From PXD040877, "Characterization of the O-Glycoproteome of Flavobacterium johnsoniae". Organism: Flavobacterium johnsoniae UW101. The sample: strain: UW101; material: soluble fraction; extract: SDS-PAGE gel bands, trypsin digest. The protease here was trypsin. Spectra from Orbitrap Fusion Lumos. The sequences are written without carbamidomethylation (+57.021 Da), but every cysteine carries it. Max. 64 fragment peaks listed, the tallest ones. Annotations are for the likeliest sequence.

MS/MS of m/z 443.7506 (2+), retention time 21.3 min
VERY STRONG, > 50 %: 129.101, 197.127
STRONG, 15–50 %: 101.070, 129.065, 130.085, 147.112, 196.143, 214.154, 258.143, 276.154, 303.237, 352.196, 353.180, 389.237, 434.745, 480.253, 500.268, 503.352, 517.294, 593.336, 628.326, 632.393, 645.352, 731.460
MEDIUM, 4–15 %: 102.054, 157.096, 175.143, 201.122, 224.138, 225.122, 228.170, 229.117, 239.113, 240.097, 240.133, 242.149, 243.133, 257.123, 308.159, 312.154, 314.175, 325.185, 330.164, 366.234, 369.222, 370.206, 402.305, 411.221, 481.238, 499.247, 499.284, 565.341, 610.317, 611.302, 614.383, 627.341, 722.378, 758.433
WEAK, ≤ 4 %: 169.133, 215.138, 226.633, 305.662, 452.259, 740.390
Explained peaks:
mz,ion
101.07,a1
102.05,E immonium
129.10,y1-H2O
130.09,y1-NH3
147.11,y1
214.15,a2
215.14,int LE-CO
224.14,b2-H2O
225.12,b2-NH3
242.15,b2
243.13,int LE
257.12,int QQ
258.14,y2-H2O
276.15,y2
314.18,y5-H2O++
352.20,b3-H2O
353.18,b3-NH3
370.21,b3
389.24,y3
434.75,prec-H2O++
480.25,b4-H2O
481.24,b4-NH3
499.25,int QQLE
499.28,y4-H2O
500.27,y4-NH3
517.29,y4
593.34,b5-H2O
627.34,y5-H2O
628.33,y5-NH3
645.35,y5
722.38,b6-H2O
740.39,b6
758.43,y6
Candidate peptides:
  QIQQLEK (prob. 0.99)
PTMs: none
Molecular formula: C38H67N11O13
Theoretical neutral mass: 885.4920 Da
Share of listed intensity explained: 63%
Backbone bonds with an ion: 6 of 6
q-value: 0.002
Neutral mass: 885.487 Da
Order not fixed by the main ion series: none